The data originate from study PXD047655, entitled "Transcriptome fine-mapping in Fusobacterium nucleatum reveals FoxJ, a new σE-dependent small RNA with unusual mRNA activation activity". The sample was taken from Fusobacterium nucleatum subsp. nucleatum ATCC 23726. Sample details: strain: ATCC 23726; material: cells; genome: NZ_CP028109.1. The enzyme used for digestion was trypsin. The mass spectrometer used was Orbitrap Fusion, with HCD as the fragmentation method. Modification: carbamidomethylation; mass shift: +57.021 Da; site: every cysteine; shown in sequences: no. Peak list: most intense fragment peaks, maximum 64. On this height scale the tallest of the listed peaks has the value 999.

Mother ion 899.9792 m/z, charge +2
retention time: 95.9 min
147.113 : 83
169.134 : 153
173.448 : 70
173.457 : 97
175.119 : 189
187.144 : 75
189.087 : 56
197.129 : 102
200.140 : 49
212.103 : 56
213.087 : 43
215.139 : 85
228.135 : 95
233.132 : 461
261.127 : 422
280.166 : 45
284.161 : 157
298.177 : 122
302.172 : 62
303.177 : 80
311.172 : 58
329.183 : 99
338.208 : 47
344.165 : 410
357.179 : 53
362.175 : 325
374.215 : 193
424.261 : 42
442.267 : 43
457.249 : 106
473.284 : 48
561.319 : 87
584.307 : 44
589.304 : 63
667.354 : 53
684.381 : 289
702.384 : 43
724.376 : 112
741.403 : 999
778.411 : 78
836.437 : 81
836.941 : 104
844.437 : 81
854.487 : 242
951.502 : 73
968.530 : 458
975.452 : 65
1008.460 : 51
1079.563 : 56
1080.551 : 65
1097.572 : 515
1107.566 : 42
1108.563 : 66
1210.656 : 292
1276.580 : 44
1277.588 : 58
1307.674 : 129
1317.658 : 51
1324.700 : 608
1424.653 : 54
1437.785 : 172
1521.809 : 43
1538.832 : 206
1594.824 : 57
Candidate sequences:
#1 M(ox)ITINLENIGPNVAQR (confident)
Modifications: oxidation on M1
Precursor error: +1.7 ppm
Cleavages seen: 13 of 15
From protein: Cell division protein SepF (HMPREF0397_0207, D5RAH2)
Location: 78-93
Precursor neutral mass: 1797.944 Da
Order taken from the database: M1-I2, P11-N12
Peak annotations:
147.113 : 83 ?
169.134 : 153 ?
173.448 : 70 ?
173.457 : 97 ?
175.119 : 189 y(1)
187.144 : 75 int IT-CO
189.087 : 56 ?
197.129 : 102 b(2)-CH4SO
200.140 : 49 int IN-CO
212.103 : 56 int PN
213.087 : 43 ?
215.139 : 85 int IT
228.135 : 95 int IN
233.132 : 461 a(2)
261.127 : 422 b(2)
280.166 : 45 ?
284.161 : 157 ?
298.177 : 122 b(3)-CH4SO
302.172 : 62 ?
303.177 : 80 y(2)
311.172 : 58 int PNV
329.183 : 99 int TIN
338.208 : 47 ?
344.165 : 410 b(3)-H2O
357.179 : 53 int NLE
362.175 : 325 b(3)
374.215 : 193 y(3)
424.261 : 42 ?
442.267 : 43 int ITIN
457.249 : 106 b(4)-H2O
473.284 : 48 y(4)
561.319 : 87 ?
584.307 : 44 ?
589.304 : 63 b(5)
667.354 : 53 y(6)-NH3
684.381 : 289 y(6)
702.384 : 43 b(6)
724.376 : 112 y(7)-NH3
741.403 : 999 y(7)
778.411 : 78 ?
836.437 : 81 ?
836.941 : 104 ?
844.437 : 81 ?
854.487 : 242 y(8)
951.502 : 73 y(9)-NH3
968.530 : 458 y(9)
975.452 : 65 ?
1008.460 : 51 ?
1079.563 : 56 y(10)-H2O
1080.551 : 65 y(10)-NH3
1097.572 : 515 y(10)
1107.566 : 42 ?
1108.563 : 66 ?
1210.656 : 292 y(11)
1276.580 : 44 ?
1277.588 : 58 ?
1307.674 : 129 y(12)-NH3
1317.658 : 51 ?
1324.700 : 608 y(12)
1424.653 : 54 ?
1437.785 : 172 y(13)
1521.809 : 43 y(14)-NH3
1538.832 : 206 y(14)
1594.824 : 57 ?